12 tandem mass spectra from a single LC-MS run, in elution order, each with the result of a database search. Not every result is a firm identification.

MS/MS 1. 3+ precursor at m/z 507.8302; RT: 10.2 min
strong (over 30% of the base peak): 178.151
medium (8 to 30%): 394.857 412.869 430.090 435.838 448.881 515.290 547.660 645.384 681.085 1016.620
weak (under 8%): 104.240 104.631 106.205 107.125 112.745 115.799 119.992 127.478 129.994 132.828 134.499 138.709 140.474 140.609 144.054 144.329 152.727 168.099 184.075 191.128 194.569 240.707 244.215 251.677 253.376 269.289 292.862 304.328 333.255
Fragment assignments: no ion series assigned
Assignment: unknown
Neutral mass: 1520.469 Da

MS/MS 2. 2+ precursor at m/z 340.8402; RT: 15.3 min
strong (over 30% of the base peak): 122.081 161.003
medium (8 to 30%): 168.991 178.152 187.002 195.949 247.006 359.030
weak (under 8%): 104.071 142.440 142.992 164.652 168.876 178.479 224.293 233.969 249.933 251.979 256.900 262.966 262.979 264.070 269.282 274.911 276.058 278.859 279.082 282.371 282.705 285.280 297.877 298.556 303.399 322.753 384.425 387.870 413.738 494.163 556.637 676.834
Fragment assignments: no ion series assigned
Assignment: no reliable match
Neutral mass: 679.666 Da

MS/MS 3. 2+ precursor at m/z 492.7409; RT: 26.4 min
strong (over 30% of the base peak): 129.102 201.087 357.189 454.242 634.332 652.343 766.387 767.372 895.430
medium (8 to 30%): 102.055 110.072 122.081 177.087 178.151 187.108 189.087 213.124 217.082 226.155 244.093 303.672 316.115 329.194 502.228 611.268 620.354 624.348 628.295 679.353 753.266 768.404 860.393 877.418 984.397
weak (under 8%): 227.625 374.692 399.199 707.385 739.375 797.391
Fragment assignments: y(7) 768.404, b(2) +SE 217.082, b(4) +ER 502.228, b(7) +PPA 767.372, b(8) +Q 895.430, y(2)-17 201.087, b(8)-18 877.418, a(2) 189.087, a(7) 739.375, E immonium 102.055
Assignment: SEERPPAQA, good
Modified residues: none
Chemical formula: C40H65N13O16
Explained intensity: 28%
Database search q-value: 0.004
Neutral mass: 983.467 Da
Residues whose order the peaks leave open: S1-E2, E3-R4, P5-A7

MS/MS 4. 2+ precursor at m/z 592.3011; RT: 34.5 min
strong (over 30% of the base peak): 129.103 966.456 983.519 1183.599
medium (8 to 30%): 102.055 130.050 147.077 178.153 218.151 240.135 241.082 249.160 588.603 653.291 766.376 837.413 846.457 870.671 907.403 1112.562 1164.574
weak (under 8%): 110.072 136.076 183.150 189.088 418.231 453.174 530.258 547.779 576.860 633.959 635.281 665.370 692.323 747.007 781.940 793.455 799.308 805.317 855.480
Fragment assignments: y(2) +KA 218.151, y(4) +AE 418.231, y(8) 846.457, y(9) +H 983.519, y(10) +E 1112.562, b(4) 453.174, b(6) +SI 653.291, b(7) +L 766.376, b(8) +A 837.413, b(9) +E 966.456, b(10)(2+) +K 547.779, b(6)-18 635.281, prec 1183.599, E immonium 102.055, H immonium 110.072
Assignment: AEHDSILAEKA, firm
Modified residues: none
Chemical formula: C50H82N14O19
Explained intensity: 55%
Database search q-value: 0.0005
Neutral mass: 1182.588 Da
Residues whose order the peaks leave open: S5-I6

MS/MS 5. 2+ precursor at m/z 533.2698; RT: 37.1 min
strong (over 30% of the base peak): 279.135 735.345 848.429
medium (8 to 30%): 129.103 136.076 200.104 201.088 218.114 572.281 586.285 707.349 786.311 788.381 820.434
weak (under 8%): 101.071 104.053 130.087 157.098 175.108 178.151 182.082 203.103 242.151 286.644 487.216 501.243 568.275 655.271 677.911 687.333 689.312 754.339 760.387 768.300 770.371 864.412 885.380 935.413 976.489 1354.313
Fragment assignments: y(2) +QA 218.114, b(4) 501.243, b(5) +A 572.281, b(5)(2+) 286.644, b(6) +Y 735.345, b(7) +I 848.429, b(8) +Q 976.489, y(2)-18 200.104, y(2)-17 201.088, a(6) 707.349, a(7) 820.434, internal IQ 242.151, Q immonium 101.071, Y immonium 136.076
Assignment: RENTAYIQA, good
Modified residues: none
Chemical formula: C45H72N14O16
Explained intensity: 64%
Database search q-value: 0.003
Neutral mass: 1064.525 Da
Residues whose order the peaks leave open: R1-T4

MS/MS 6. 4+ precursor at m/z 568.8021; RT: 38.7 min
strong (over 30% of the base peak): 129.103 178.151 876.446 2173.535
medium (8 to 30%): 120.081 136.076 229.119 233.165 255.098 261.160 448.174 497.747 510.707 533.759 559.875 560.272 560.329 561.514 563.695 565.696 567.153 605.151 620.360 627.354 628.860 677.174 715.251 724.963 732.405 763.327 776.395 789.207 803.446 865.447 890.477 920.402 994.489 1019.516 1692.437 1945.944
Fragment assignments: no ion series assigned
Assignment: unknown
Neutral mass: 2271.179 Da

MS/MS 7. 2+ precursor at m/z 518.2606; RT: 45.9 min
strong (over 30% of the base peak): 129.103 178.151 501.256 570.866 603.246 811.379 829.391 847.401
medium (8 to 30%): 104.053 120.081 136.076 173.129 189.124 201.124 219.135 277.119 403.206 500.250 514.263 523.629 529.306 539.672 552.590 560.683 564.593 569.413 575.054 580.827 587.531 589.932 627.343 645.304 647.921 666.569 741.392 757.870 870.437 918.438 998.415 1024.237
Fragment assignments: no ion series assigned
Assignment: none found
Neutral mass: 1034.507 Da

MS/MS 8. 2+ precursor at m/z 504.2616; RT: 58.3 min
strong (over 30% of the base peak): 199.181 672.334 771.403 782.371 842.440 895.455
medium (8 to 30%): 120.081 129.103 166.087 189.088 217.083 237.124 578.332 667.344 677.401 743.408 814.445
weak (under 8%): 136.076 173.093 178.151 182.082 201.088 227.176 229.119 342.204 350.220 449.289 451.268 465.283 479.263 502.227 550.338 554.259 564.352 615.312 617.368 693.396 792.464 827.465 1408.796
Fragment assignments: y(1) +F 166.087, y(2) +A 237.124, b(4) 502.227, b(5) +I 615.312, b(6) +G 672.334, b(7) +V 771.403, b(8) +A 842.440, a(7) 743.408, a(8) 814.445, F immonium 120.081
Assignment: RTDEIGVAF, good
Modified residues: none
Chemical formula: C44H70N12O15
Explained intensity: 45%
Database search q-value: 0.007
Neutral mass: 1006.509 Da
Residues whose order the peaks leave open: R1-E4
Further peaks fit a co-eluting peptide: SEVEVIHVP (2+, m/z 504.77): b(2) 217.083, y(4) 465.283, y(5) 564.352, y(6) 693.396, y(7) 792.464

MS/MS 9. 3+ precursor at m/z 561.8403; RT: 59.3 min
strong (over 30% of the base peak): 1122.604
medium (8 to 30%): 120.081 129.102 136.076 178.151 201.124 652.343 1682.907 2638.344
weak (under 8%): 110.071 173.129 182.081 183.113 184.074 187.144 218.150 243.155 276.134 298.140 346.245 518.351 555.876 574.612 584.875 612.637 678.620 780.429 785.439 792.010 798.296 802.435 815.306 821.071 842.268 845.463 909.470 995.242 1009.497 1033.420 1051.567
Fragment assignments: no ion series assigned
Assignment: no confident match
Neutral mass: 1682.499 Da

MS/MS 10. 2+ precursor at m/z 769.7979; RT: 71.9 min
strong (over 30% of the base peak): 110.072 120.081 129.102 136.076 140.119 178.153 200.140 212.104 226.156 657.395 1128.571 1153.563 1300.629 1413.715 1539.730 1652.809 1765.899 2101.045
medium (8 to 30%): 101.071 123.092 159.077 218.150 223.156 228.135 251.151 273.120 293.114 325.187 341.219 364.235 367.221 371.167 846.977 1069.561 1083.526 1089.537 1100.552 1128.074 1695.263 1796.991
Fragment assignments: no ion series assigned
Assignment: no peptide assigned
Neutral mass: 1537.581 Da

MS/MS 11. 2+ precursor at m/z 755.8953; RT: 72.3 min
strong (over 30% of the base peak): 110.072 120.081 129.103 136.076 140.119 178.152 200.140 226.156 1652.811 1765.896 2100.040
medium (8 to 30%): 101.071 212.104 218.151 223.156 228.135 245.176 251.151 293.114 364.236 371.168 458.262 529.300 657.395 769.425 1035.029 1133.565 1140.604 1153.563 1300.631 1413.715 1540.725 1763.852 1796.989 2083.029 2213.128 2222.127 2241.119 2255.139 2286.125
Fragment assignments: no ion series assigned
Assignment: no reliable match
Neutral mass: 1509.776 Da

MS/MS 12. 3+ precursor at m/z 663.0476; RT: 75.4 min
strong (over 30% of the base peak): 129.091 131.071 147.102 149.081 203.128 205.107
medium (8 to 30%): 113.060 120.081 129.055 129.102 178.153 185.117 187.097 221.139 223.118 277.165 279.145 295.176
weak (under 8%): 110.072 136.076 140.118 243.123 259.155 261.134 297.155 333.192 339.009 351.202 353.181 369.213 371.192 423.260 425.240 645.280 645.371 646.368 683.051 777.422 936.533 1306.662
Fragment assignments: no ion series assigned
Assignment: unidentified
Neutral mass: 1986.121 Da

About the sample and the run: Sample source (organism): Homo sapiens. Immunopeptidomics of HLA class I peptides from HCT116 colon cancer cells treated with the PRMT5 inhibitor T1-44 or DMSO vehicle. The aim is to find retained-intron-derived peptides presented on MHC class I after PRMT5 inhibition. Conditions of this sample: strain: HCT116; material: colon cancer cells. There was no protease digestion in this experiment. Mass spectrometer used: Orbitrap Fusion Lumos.